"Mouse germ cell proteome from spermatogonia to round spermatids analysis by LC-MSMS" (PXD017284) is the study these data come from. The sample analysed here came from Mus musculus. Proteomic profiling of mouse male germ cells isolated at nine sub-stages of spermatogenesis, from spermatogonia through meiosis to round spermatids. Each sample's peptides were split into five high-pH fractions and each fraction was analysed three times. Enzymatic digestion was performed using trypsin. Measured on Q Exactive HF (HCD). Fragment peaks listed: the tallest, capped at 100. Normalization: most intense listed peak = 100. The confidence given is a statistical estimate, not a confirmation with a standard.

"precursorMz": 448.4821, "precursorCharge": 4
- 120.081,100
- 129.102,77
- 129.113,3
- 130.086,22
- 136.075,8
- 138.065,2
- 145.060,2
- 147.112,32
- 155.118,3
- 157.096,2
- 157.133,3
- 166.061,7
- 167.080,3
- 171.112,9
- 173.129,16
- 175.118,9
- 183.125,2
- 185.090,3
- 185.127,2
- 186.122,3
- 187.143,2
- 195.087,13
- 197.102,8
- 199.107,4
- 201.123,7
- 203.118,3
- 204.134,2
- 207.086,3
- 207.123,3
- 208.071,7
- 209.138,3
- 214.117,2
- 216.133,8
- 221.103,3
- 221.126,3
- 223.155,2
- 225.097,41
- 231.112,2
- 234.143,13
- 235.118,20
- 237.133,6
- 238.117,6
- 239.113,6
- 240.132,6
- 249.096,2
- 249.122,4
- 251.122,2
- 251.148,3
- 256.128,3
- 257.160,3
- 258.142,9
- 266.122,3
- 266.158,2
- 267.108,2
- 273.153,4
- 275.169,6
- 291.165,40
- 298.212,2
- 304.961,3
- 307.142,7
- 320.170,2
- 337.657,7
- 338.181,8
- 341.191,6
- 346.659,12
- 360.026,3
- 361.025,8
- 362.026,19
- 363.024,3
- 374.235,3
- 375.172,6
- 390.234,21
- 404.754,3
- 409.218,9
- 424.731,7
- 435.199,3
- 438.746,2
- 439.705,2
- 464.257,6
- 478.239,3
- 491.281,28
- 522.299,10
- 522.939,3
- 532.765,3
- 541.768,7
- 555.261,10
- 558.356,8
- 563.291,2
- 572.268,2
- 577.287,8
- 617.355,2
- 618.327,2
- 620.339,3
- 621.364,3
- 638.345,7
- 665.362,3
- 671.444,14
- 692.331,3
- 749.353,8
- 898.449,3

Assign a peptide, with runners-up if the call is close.
PTHKPHEAPSAFTVGSK [0.99]

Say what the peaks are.
imm. F (120.08); y1-H2O (129.10); y1-NH3 (130.09); y1 (147.11); a2 (171.11); b2 (199.11); y2-H2O (216.13); y2 (234.14); APS-H2O internal (238.12); TVG-H2O internal (240.13); APS internal (256.13); TVG internal (258.14); y3-H2O (273.15); y3 (291.17); y4 (390.23); PHEA internal (435.20); b4 (464.26); y5 (491.28); b10-H2O 2+ (532.77); b10 2+ (541.77); b11 2+ (577.29); y6-H2O (620.34); y6 (638.35); b13-H2O 2+ (692.33); b8 (898.45)

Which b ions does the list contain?
b2, b4, b8, b10 and b11.

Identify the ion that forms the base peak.
That's imm. F at m/z 120.081, in other words the immonium ion of phenylalanine.